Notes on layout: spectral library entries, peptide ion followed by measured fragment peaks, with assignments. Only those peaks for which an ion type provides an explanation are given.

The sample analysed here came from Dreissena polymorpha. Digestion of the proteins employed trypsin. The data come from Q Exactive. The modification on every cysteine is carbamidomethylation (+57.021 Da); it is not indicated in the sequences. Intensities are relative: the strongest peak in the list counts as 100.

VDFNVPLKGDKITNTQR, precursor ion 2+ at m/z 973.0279
[175.12, 6] <y1>; [183.15, 2] <internal PL-CO>; [186.12, 3] <internal KG>
[211.14, 5] <internal PL>; [214.12, 2] <internal NV>; [215.10, 5] <b2>
[234.12, 2] <internal FN-CO>; [262.12, 14] <internal FN>; [303.18, 2] <y2>
[339.24, 9] <internal PLK>; [361.18, 2] <internal FNV>; [362.17, 8] <b3>
[377.15, 8] <internal DFN>; [448.22, 4] <a4>; [458.20, 1] <b4-H2O>
[476.21, 25] <b4>; [511.29, 2] <internal PLKGD>; [518.27, 1] <y4>
[547.29, 5] <a5>; [558.26, 2] <b5-NH3>; [575.28, 9] <b5>
[580.83, 7] <y10²⁺>; [619.31, 6] <y5>; [637.37, 3] <y11²⁺>
[639.39, 1] <internal PLKGDK>; [677.38, 1] <y12-NH3²⁺>; [685.89, 38] <y12²⁺>
[732.40, 4] <y6>; [735.43, 7] <y13²⁺>; [792.45, 1] <y14²⁺>
[857.47, 3] <y15-NH3²⁺>; [860.49, 17] <y7>; [865.98, 14] <y15²⁺>
[964.52, 7] <parent-NH3²⁺>; [975.51, 5] <y8>; [1015.51, 2] <y9-NH3>
[1032.55, 28] <y9>; [1085.56, 2] <b10>; [1160.64, 11] <y10>
[1273.73, 7] <y11>; [1326.75, 3] <b12>; [1352.76, 1] <y12-H2O>
[1353.75, 8] <y12-NH3>; [1370.77, 100] <y12>; [1469.85, 4] <y13>
Confidence in the match: confident

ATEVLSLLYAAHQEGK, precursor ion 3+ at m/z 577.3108
[129.10, 44] <y1-H2O>; [130.09, 7] <y1-NH3>; [136.08, 59] <imm Y>
[145.10, 54] <a2>; [147.11, 14] <y1>; [155.08, 55] <b2-H2O>
[173.09, 39] <b2>; [204.13, 21] <y2>; [282.18, 6] <internal VLS-H2O>
[284.12, 50] <b3-H2O>; [296.20, 38] <internal LSL-H2O>; [300.19, 6] <internal VLS>
[302.13, 15] <b3>; [314.21, 24] <internal LSL>; [315.17, 18] <y3-H2O>
[330.17, 7] <internal TEV>; [333.18, 6] <y3>; [342.20, 5] <internal EVL>
[443.22, 8] <y4-H2O>; [444.21, 26] <y4-NH3>; [452.22, 8] <y8²⁺>
[461.23, 19] <y4>; [508.76, 6] <y9²⁺>; [565.31, 6] <y10²⁺>
[580.29, 6] <y5-H2O>; [598.30, 38] <y5>; [608.82, 8] <y11²⁺>
[665.36, 6] <y12²⁺>; [669.33, 32] <y6>; [740.37, 58] <y7>
[885.43, 8] <y8-H2O>; [903.43, 100] <y8>; [1016.52, 42] <y9>
[1129.61, 14] <y10>; [1216.63, 20] <y11>
Confidence in the match: confident

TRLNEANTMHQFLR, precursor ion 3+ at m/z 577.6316
[120.08, 37] <imm F>; [158.09, 9] <y1-NH3>; [175.12, 60] <y1>
[241.13, 12] <b2-NH3>; [258.15, 10] <b2>; [350.70, 32] <y5²⁺>
[391.20, 10] <b7-H2O²⁺>; [418.17, 8] <internal ANTM>; [435.27, 22] <y3>
[485.28, 23] <b4>; [563.34, 57] <y4>; [571.95, 22] <parent-NH3³⁺>
[614.33, 42] <b5>; [648.80, 10] <b11²⁺>; [685.36, 28] <b6>
[700.39, 100] <y5>; [799.40, 43] <b7>; [872.46, 9] <a8>
[882.45, 8] <b8-H2O>; [900.45, 22] <b8>; [932.47, 9] <y7>
[1003.50, 23] <a9>; [1031.50, 22] <b9>
Confidence in the match: confident

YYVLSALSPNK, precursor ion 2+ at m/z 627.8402
[129.10, 38] <y1-H2O>; [130.09, 11] <y1-NH3>; [136.08, 100] <imm Y>
[147.11, 16] <y1>; [157.10, 2] <internal SP-CO>; [159.08, 1] <internal SA>
[173.13, 3] <internal LS-CO>; [183.11, 2] <internal LS-H2O>; [184.11, 3] <internal PN-CO>
[185.09, 5] <internal SP>; [185.16, 5] <internal VL-CO>; [201.12, 5] <internal LS>
[212.10, 9] <internal PN>; [213.16, 2] <internal VL>; [235.14, 4] <internal YV-CO>
[244.13, 3] <y2-NH3>; [254.15, 1] <internal LSA-H2O>; [261.16, 6] <y2>
[263.14, 3] <internal YV>; [272.16, 3] <internal LSA>; [299.14, 76] <a2>
[327.13, 46] <b2>; [340.20, 4] <y3-H2O>; [341.18, 7] <y3-NH3>
[358.21, 43] <y3>; [426.20, 8] <b3>; [427.23, 3] <y4-H2O>
[445.24, 21] <y4>; [558.33, 5] <y5>; [716.39, 22] <y7>
[811.46, 1] <y8-H2O>; [829.48, 21] <y8>; [928.55, 20] <y9>
[1091.60, 1] <y10>
Confidence in the match: confident

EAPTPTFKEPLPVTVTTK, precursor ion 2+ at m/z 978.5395
[147.11, 70] <y1>; [230.15, 15] <y2-H2O>; [248.16, 43] <y2>
[280.13, 12] <b3-H2O>; [280.17, 37] <internal PVT-H2O>; [298.14, 13] <b3>
[298.18, 16] <internal PVT>; [349.21, 73] <y3>; [381.18, 21] <b4-H2O>
[474.27, 18] <internal PTFK>; [549.32, 39] <y5>; [603.32, 17] <internal PTFKE>
[745.45, 66] <y7>; [779.45, 73] <y14²⁺>; [779.96, 76] <y14²⁺ 13C>
[869.49, 20] <y16-H2O²⁺>; [878.51, 52] <y16²⁺>; [955.59, 100] <y9>
[969.55, 43] <parent-H2O²⁺>; [970.04, 65] <parent-NH3²⁺>; [1001.50, 14] <b9>
[1084.63, 66] <y10>; [1193.63, 17] <b11-H2O>; [1211.64, 20] <b11>
[1212.71, 42] <y11>; [1359.80, 20] <y12>; [1557.90, 52] <y14>
Confidence in the match: confident